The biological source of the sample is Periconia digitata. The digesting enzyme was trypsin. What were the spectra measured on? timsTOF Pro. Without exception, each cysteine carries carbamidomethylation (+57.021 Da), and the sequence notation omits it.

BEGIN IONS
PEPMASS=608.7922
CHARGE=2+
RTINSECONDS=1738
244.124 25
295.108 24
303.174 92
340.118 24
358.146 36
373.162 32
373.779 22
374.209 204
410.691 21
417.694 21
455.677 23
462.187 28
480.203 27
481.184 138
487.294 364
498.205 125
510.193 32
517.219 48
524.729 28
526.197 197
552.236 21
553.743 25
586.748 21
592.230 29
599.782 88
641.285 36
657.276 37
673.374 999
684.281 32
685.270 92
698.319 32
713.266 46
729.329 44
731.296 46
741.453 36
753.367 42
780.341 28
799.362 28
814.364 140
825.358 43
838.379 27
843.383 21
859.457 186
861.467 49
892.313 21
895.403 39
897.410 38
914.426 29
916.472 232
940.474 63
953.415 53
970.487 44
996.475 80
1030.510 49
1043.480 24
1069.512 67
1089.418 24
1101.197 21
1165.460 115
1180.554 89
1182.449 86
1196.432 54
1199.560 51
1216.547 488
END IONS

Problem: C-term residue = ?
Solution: R, that is, arginine.

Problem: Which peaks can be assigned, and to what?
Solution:
y2 +QR	303.174
y3 +A	374.209
y4 +L	487.294
y5 +W	673.374
y6 +W	859.457
y7 +G	916.472
y8 +N	1030.510
b7	843.383
b8 +A	914.426
b4-18	340.118
b5-18	526.197
b6-17	713.266
b7-18	825.358
p-18^2	599.782
internal NGW	358.146
internal WW	373.162

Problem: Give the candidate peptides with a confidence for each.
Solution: EGNGWWLAQR
Confidence in the match: confident
Lower-ranked matches: n/a

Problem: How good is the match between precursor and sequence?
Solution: theoretical_mz=608.7965; error=-7.1 ppm.

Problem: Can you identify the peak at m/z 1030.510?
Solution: Assignment for m/z 1030.510: y8, i.e. the last 8 residues (NGWWLAQR), charge 1+.

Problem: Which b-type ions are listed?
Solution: b7 and b8.

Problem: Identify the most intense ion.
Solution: m/z 673.374 corresponds to y5, i.e. the last 5 residues (WLAQR), charge 1+.